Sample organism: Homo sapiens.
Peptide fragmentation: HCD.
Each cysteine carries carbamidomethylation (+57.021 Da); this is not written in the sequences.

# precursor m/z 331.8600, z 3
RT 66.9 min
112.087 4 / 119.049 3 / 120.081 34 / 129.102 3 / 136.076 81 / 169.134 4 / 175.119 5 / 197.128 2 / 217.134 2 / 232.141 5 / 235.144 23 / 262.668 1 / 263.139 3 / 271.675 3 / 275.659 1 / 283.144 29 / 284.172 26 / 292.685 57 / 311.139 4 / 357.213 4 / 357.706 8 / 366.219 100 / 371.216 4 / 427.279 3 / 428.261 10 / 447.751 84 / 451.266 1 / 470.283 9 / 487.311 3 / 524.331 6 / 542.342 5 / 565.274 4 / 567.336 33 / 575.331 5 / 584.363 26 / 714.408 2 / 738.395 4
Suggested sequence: VYFPVRGR, secure, 99%
Mods: none
Chemical formula: C47H72N14O10
Precursor mass error: +2.6 ppm
Intensity explained: 91%
Bonds covered: 6 of 7
Source protein: Glutathione S-transferase P (GSTP1, P09211)
Taxon: Homo sapiens
Assignments: y1 +R at 175.119, y2 +G at 232.141, y4 +VR at 487.311, y5 +P at 584.363, y5(2+) at 292.685, y6(2+) +F at 366.219, y7(2+) +Y at 447.751, b2 +VY at 263.139, y3-17 at 371.216, y4-17 at 470.283, y5-17 at 567.336, y5-17(2+) at 284.172, y6-17 at 714.408, y6-17(2+) at 357.706, a2 at 235.144, int(PV-28) at 169.134, int(PV) at 197.128, int(YF-28) at 283.144, int(YF) at 311.139, imm. R-17 at 112.087, imm. F at 120.081, imm. Y at 136.076